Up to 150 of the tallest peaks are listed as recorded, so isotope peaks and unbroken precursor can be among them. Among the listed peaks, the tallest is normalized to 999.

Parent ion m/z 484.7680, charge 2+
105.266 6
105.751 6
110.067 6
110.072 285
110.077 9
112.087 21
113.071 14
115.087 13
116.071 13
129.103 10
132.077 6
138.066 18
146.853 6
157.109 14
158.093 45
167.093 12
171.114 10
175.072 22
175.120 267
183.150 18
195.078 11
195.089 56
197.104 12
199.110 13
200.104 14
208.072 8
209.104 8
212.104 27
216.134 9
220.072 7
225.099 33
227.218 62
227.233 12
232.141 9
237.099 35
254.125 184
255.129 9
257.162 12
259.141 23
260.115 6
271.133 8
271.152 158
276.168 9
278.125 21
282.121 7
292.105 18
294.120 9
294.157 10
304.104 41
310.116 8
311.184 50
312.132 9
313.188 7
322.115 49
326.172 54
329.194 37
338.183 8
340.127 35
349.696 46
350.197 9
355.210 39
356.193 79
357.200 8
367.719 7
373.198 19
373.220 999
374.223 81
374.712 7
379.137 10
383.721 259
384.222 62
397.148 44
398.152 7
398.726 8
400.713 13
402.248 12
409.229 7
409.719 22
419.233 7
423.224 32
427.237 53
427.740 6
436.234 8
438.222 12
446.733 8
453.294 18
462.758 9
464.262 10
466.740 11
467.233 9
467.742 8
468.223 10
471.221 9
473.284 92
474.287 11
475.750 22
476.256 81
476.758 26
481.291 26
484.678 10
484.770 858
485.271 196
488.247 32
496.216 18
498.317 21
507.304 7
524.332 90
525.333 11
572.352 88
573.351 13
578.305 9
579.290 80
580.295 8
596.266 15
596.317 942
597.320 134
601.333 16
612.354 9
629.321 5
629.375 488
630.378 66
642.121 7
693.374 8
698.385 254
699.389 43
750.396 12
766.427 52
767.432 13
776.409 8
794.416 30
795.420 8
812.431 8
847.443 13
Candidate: NRPIDPTR [99%]
PTMs: none | Formula: C40H69N15O13 | Theoretical neutral mass: 967.5199 Da | Mass error: +1.6 ppm | Cleavages seen: 6 of 7 | Residues the ladder does not order: N1-R2
Peak labels:
ion	m/z
imm R-NH3	112.087
y1-H2O	157.109
y1-NH3	158.093
int PT-CO	171.114
y1	175.120
int PT	199.110
b4-H2O++	232.141
b2-NH3	254.125
b2-NH3 isotope	255.129
y2-NH3	259.141
b2	271.152
y2	276.168
int PID	326.172
b6-H2O++	338.183
y6++	349.696
y6++ isotope	350.197
y3-H2O	355.210
y3-NH3	356.193
y3-NH3 isotope	357.200
y3	373.220
y3 isotope	374.223
y7-NH3++	419.233
int PIDP	423.224
a4	453.294
b4-NH3	464.262
y4-NH3	471.221
p-NH3++	476.256
p-NH3++ isotope	476.758
b4	481.291
p++	484.770
p++ isotope	485.271
y4	488.247
b5-H2O	578.305
b5-NH3	579.290
b5-NH3 isotope	580.295
b5	596.317
b5 isotope	597.320
y5	601.333
b6	693.374
y6	698.385
y6 isotope	699.389
a7	766.427
a7 isotope	767.432
b7-H2O	776.409
b7	794.416
b7 isotope	795.420
Apparently also in the isolation window: DSHGVAQVR/2 at m/z 484.75, with b3 340.127, b4 397.148, y3 402.248, y4 473.284, b5 496.216, y5 572.352, y6 629.375

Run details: Taxon: Danio rerio. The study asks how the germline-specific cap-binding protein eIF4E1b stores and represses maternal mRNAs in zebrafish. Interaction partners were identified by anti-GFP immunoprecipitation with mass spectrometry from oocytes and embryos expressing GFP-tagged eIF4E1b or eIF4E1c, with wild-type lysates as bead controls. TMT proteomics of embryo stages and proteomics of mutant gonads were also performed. The digest was prepared with trypsin. For these spectra the fragmentation method was HCD.